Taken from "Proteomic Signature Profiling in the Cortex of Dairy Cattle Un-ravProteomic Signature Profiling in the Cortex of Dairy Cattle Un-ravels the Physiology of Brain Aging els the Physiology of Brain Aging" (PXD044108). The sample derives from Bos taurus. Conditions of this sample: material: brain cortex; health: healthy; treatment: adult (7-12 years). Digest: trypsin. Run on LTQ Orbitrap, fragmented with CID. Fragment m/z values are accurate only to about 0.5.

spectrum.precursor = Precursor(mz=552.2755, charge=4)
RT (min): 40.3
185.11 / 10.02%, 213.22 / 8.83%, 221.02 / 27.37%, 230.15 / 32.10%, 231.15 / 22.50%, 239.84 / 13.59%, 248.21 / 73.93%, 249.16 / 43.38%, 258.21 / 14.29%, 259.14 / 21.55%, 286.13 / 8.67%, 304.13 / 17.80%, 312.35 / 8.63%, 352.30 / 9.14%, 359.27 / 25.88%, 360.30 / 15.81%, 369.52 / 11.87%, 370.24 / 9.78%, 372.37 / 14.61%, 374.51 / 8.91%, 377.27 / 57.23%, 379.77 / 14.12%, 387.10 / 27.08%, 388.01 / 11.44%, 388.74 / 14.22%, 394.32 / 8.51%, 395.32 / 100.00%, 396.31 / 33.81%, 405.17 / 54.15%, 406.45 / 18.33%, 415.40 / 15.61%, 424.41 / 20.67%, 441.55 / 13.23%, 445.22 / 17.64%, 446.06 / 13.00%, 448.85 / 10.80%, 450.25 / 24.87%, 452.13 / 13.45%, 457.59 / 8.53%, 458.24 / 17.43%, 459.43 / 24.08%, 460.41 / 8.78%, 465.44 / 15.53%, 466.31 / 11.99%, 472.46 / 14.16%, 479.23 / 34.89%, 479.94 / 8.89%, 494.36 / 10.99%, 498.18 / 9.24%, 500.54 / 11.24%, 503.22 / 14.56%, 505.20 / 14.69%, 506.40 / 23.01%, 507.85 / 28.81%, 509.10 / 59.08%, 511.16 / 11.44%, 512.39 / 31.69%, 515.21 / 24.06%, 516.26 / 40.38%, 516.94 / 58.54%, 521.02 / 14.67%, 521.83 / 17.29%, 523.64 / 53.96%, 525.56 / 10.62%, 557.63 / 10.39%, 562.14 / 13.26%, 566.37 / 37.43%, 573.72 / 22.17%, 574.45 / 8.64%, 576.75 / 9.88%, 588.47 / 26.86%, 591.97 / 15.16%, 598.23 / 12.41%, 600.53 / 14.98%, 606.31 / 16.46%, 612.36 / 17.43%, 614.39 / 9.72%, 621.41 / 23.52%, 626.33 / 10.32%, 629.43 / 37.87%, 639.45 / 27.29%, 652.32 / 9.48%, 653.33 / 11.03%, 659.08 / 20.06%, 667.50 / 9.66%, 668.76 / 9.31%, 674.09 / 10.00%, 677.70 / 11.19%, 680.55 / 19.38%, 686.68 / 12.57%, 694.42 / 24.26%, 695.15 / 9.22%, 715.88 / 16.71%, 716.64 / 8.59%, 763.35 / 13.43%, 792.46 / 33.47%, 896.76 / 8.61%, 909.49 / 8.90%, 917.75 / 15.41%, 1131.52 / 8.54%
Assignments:
372.37: y3
629.43: y6
792.46: y7
1131.52: y10
566.37: y10^2
680.55: y12^2
715.88: y13^2
523.64: y14^3
445.22: b5
388.74: b8^2
639.45: b13^2 or b7
Call: GSGKDGHHAAR[Deamidated]TTHYGSLPQK 0.90
PTMs: citrullination on R11; Formula: C93H144N32O31; Monoisotopic mass: 2205.0675 Da; Precursor mass error: +2.4 ppm; Bond coverage: 8 of 20; Protein's organism: Bos taurus; Measured neutral mass: 2205.073 Da; Order not shown by the fragments: G1-D5, G6-H7, A10-R11, T12-H14, G16-L18, P19-K21